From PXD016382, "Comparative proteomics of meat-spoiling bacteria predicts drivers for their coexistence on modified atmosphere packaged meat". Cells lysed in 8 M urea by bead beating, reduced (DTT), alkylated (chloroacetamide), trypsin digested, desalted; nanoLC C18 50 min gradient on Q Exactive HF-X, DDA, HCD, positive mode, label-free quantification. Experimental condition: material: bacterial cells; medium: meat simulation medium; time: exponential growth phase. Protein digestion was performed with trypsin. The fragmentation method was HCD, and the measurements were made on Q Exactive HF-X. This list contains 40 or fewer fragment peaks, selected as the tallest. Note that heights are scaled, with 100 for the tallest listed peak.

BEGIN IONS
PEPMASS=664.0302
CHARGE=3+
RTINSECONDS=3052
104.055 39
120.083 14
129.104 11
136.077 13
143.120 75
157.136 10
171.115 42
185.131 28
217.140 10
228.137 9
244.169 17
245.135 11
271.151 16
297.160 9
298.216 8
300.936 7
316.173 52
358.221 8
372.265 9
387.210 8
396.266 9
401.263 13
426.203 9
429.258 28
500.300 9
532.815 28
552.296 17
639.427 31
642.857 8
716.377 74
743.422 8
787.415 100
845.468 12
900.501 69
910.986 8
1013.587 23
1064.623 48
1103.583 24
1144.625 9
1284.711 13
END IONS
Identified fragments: 244.169 is y2, 372.265 is y3, 639.427 is y6, 1064.623 is y10, 532.815 is y10++, 1284.711 is y12, 642.857 is y12++, 171.115 is b2, 129.104 is y1-H2O, 143.120 is a2, 297.160 is internal PAQ, 396.266 is internal PGIK, 426.203 is internal PAQE, 104.055 is imm. M, 120.083 is imm. F, 136.077 is imm. Y
Possible identities:
#1 AVMGFSIGYPAQEPGIKPK (prob. 0.90)
Calculated monoisotopic mass: 1989.0394 Da; Error: +14.8 ppm; Backbone bonds with an ion: 6 of 18; Neutral mass: 1989.069 Da; Order taken from the database: A1-V2, M3-I7, G8-Y9, P10-E13, P14-I16, P18-K19
Likely also present: LAMLLAGQENIR/2 at m/z 664.88, with 185.131 is b2, 316.173 is b3, 429.258 is b4, 716.377 is y6, 787.415 is y7, 900.501 is y8, 1013.587 is y9, 1144.625 is y10